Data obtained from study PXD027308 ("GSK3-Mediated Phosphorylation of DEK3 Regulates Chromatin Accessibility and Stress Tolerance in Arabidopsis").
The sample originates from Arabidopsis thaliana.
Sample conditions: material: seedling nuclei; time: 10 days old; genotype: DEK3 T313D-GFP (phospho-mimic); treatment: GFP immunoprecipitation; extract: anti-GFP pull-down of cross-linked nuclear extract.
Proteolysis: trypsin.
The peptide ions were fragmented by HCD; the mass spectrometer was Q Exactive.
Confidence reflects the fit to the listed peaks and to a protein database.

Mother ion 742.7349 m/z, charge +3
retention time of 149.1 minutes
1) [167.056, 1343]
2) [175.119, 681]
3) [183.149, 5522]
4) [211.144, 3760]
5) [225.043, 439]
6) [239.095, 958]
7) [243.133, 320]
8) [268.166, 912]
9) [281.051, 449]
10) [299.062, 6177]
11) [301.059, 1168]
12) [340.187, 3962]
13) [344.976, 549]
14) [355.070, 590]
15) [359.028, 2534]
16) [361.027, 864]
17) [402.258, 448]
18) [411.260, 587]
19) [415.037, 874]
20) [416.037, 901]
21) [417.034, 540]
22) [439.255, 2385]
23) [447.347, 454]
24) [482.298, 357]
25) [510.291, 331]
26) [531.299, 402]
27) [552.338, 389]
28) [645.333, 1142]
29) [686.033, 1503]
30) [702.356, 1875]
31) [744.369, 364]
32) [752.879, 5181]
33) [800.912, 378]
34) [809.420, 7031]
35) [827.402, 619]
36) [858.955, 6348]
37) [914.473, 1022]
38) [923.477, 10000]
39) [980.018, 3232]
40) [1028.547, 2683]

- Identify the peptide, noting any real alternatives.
  GLPLEVITNGFQISPEEARR (confidence 99%)

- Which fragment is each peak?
  - y1, 175.119
- y3, 402.258
- y4, 531.299
- y11++, 645.333
- y12++, 702.356
- y13++, 752.879
- y14++, 809.420
- y15++, 858.955
- y16++, 923.477
- y17++, 980.018
- y18++, 1028.547
- y18+++, 686.033
- b3, 268.166
- b5, 510.291
- y7-NH3, 827.402
- y13-NH3++, 744.369
- y14-NH3++, 800.912
- y16-H2O++, 914.473
- a5, 482.298
- int LP-CO, 183.149
- int LP, 211.144
- int LE, 243.133
- int PLE, 340.187
- int PLEV, 439.255
- int PLEVI, 552.338